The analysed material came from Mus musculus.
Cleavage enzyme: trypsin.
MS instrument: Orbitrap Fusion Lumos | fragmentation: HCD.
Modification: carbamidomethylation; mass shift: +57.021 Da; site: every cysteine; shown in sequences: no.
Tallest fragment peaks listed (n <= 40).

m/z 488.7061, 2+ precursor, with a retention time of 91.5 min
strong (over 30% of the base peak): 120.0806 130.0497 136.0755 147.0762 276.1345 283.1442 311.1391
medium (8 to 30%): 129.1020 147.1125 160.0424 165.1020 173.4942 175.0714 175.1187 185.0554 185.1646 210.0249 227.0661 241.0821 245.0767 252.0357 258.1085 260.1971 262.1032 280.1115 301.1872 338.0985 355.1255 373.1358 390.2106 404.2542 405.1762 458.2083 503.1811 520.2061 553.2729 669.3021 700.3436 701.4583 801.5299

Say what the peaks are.
120.0806 [imm. F], 130.0497 [y1-17], 136.0755 [imm. Y], 147.0762 [y1], 245.0767 [y2-17], 258.1085 [QE internal], 262.1032 [y2], 276.1345 [FQ internal], 283.1442 [a2], 311.1391 [b2], 373.1358 [y3-18], 405.1762 [FQE internal], 458.2083 [b3], 520.2061 [FQED internal]

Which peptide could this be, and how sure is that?
1) FYFQEDQ (90%)

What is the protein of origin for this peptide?
Interleukin-1 receptor antagonist protein (Il1rn, P25085), residues 172 to 178.